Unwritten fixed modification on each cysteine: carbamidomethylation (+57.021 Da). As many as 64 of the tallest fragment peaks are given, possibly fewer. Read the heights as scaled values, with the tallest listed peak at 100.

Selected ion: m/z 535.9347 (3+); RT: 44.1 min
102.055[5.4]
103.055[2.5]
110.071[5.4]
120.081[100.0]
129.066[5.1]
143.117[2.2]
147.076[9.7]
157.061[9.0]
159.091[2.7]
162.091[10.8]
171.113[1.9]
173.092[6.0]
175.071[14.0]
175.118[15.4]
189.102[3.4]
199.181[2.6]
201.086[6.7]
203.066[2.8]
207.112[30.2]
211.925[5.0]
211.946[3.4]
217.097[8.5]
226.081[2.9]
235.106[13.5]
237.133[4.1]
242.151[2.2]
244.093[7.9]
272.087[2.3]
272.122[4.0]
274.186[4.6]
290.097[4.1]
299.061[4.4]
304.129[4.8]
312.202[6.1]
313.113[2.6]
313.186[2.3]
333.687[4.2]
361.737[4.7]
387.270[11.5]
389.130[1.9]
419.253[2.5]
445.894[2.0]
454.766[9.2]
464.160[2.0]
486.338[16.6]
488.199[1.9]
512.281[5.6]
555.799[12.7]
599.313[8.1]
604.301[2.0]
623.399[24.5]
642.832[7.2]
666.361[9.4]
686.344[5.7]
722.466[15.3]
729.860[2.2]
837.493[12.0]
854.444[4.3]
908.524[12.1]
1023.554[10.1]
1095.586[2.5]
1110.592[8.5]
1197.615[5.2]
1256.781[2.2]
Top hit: FSSSSSDADVHVLVR
Match confidence: 0.99
Modified residues: none
Molecular formula: C68H108N20O25
Calculated monoisotopic mass: 1604.7794 Da
Precursor error: +1.8 ppm
Explained intensity: 78%
Backbone bonds with an ion: 14 of 14
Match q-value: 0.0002
Organism: Mus musculus
Neutral mass: 1604.782 Da
Identified fragments: H immonium = 110.071; F immonium = 120.081; int SS-CO = 147.076; int SS-H2O = 157.061; int SS = 175.071; y1+ = 175.118; int SD = 203.066; a2+ = 207.112; b2-H2O+ = 217.097; b2+ = 235.106; int VH = 237.133; int SSD-H2O = 272.087; y2+ = 274.186; int SSD = 290.097; b3-H2O+ = 304.129; y5++ = 312.202; y6++ = 361.737; y3+ = 387.270; int SDAD = 389.130; y7++ = 419.253; y8++ = 454.766; y4+ = 486.338; y9++ = 512.281; y10++ = 555.799; y11++ = 599.313; y5+ = 623.399; y12++ = 642.832; y13++ = 686.344; y6+ = 722.466; y14++ = 729.860; y7+ = 837.493; y8+ = 908.524; y9+ = 1023.554; y10+ = 1110.592; y11+ = 1197.615

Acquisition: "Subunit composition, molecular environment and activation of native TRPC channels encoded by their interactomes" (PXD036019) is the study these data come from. Species listed for the study: Mus musculus and Rattus norvegicus. The sample: material: brain plasma membrane-enriched fraction; genotype: TRPC1 knockout; treatment: affinity purification with anti-TRPC1 antibodies (1A+1B); extract: solubilised in ComplexioLyte CL-91. The proteins underwent trypsin digestion.